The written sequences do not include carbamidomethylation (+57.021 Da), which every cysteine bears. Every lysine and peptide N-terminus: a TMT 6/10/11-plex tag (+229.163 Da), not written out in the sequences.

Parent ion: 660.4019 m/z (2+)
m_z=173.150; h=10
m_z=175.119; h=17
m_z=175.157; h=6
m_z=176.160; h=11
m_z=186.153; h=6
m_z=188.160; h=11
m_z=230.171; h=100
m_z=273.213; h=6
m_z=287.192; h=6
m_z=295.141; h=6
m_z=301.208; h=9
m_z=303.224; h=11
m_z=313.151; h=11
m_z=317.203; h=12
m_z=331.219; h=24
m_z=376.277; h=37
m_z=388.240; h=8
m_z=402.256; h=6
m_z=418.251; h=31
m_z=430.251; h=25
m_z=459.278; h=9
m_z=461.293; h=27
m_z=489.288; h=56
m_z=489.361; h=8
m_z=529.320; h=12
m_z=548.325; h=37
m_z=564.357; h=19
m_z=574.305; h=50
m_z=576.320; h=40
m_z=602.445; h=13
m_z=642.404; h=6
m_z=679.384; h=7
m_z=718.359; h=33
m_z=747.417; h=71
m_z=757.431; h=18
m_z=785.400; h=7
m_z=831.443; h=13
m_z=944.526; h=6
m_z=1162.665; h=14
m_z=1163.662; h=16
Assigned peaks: 376.277 y1; 489.361 y2; 602.445 y3; 317.203 b1; 388.240 b2; 718.359 b5; 831.443 b6; 944.526 b7; 230.171 intact tag
Proposed peptide: SASQDLIK (high, 99%)
Modifications: only the fixed ones; Formula: C52[13C]8H104N12[15N]2O18; Calculated monoisotopic mass: 1318.7862 Da; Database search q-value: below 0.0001; Protein match: LIM and calponin homology domains-containing protein 1 (Limch1, Q3UH68); Location: 377-384; Organism: Mus musculus; Observed mass: 1318.789 Da; Residues the ladder does not order: S3-D5
Likely co-fragmented peptide: AEVLDSTK, 2+, precursor 660.89. Ions: 430.251 b2; 529.320 b3; 564.357 y3; 642.404 b4; 679.384 y4; 757.431 b5

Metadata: Species: Mus musculus. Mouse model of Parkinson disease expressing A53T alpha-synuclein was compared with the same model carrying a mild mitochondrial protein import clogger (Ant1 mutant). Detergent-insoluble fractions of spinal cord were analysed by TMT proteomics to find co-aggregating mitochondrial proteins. The sample: material: spinal cord, Triton X-100 insoluble fraction; extract: 0.5% Triton X-100 insoluble fraction. Digestion: trypsin. Instrument | Orbitrap Fusion Lumos.